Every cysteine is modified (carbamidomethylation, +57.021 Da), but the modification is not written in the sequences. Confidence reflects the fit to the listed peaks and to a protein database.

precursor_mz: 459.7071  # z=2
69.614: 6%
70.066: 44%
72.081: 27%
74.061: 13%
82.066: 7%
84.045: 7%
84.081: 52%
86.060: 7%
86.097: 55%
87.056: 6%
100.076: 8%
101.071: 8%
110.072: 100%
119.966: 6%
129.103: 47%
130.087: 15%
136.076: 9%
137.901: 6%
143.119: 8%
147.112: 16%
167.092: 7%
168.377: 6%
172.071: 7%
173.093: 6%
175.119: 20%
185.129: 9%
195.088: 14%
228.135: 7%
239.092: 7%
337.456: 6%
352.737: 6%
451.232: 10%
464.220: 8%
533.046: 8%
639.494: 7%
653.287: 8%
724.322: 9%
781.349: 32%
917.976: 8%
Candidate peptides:
  HGASDFER, probability 99%
Modified residues: none; Calculated mass: 917.3991 Da; Matched intensity: 33%; Bonds covered: 5 of 7; Protein's organism: Anaerostipes caccae; Precursor neutral mass: 917.400 Da
Interpreted peaks:
y1: 175.119
y3: 451.232
y5: 653.287
y6: 724.322
y7: 781.349
b2: 195.088
a2: 167.092
imm(E-H2O): 84.045
imm(H): 110.072

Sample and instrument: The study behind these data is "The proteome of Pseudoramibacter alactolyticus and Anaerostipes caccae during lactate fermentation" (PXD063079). Species in the dataset: Anaerostipes caccae and Pseudoramibacter alactolyticus. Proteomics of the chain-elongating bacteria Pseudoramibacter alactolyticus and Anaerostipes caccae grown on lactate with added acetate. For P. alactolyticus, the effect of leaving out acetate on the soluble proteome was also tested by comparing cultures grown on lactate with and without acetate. Sample details: material: cells; time: mid-exponential phase. For digestion, trypsin was used. Instrument and fragmentation method: Q Exactive, HCD.